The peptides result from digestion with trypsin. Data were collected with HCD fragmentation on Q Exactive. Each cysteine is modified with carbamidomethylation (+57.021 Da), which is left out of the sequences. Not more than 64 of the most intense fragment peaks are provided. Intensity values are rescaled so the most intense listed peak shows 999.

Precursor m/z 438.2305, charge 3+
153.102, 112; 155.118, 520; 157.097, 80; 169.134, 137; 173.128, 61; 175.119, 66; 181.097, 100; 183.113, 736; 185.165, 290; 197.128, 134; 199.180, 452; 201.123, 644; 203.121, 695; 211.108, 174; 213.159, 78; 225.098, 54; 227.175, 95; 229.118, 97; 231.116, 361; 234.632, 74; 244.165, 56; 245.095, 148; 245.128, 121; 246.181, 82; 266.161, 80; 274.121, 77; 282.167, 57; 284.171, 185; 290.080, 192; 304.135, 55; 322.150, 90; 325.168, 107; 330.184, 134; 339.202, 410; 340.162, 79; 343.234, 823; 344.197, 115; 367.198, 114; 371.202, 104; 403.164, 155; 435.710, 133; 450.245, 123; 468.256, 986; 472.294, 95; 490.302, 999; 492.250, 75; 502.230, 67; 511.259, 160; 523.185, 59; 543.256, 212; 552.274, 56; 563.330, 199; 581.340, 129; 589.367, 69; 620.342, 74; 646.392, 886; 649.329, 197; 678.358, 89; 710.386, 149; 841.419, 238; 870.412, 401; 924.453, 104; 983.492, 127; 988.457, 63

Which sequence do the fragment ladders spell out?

In neutral form, the 3+ precursor at m/z 438.2305 has a mass of 1311.670 Da.

y series, read from the C-terminus, beginning at water plus a proton (19.018):
y2 284.171: +265.153 = maybe H + K; order not shown
y3 371.202: +87.031 = S
y4 468.256: +97.054 = P
y5 581.340: +113.084 = L/I
y6 710.386: +129.046 = E
y7 870.412: +160.026 = C(+57.02)
y8 983.492: +113.080 = L/I
From the end of the y ladder to the whole peptide (MH+): 329.18 = an unresolved gap

b ions: N-terminus first, starting mass one proton (1.007):
b2 231.116: +230.109 = maybe E + T, or M + V; order not shown
b3 330.184: +99.068 = V

What the steps support is <gap 230.109>VLCELPS<gap 265.153>; they leave the rest open. Any L could be I.

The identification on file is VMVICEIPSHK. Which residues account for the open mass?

230.109 = VM (calculated 230.109)
265.153 = HK (calculated 265.154)
Peptide mass: 1311.668 Da (calculated).

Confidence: 99%
Peak identities: 203.121 (a2), 231.116 (b2), 234.632 (y4^2), 266.161 (y2-H2O), 282.167 (y5-H2O^2), 284.171 (y2), 322.150 (internal PSH), 330.184 (b3), 344.197 (internal MVI), 371.202 (y3), 403.164 (internal ICE), 435.710 (y7^2), 450.245 (y4-H2O), 468.256 (y4), 492.250 (y8^2), 502.230 (internal VICE), 563.330 (y5-H2O), 581.340 (y5), 710.386 (y6), 870.412 (y7), 983.492 (y8)
Further peaks fit a co-eluting peptide: EVGVFPVK (2+), giving 229.118 (b2), 246.181 (y2), 343.234 (y3), 490.302 (y4), 589.367 (y5), 646.392 (y6)